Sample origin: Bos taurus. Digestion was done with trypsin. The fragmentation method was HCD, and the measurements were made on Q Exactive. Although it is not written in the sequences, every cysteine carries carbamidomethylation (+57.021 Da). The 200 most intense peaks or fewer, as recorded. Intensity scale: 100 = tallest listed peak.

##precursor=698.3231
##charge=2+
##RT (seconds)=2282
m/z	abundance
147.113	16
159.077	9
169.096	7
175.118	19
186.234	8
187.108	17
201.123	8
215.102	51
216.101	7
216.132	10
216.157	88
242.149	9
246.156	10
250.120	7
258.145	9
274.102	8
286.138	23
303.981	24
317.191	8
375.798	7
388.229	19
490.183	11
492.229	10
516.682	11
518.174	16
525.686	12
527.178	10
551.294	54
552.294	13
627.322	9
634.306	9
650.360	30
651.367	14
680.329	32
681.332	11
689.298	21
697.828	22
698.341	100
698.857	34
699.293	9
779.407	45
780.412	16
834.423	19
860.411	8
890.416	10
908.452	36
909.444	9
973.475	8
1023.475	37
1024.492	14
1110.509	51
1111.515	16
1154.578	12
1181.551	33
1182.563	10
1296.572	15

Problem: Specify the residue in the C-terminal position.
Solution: Arginine, i.e. R.

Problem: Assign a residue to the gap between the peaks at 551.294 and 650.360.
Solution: The gap is 99.066, which matches valine (V), residue mass 99.068.

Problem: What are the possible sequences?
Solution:
1. VDASDEEVYAAAR (confidence 99%)

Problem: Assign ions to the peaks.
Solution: 551.294 -> y5, 1110.509 -> y10, 215.102 -> b2, 779.407 -> y7, 1023.475 -> y9, 908.452 -> y8, 1181.551 -> y11, 650.360 -> y6, 286.138 -> b3, 175.118 -> y1, 388.229 -> y4, 187.108 -> a2, 1111.515 -> y10 13C, 780.412 -> y7 13C, 1296.572 -> y12, 651.367 -> y6 13C, 552.294 -> y5 13C, 246.156 -> y2, 1182.563 -> y11 13C, 159.077 -> int. AS, 258.145 -> a3, 274.102 -> int. DAS, 317.191 -> y3

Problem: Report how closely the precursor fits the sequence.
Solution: Against the calculated m/z of 698.3230, the error is +0.2 ppm.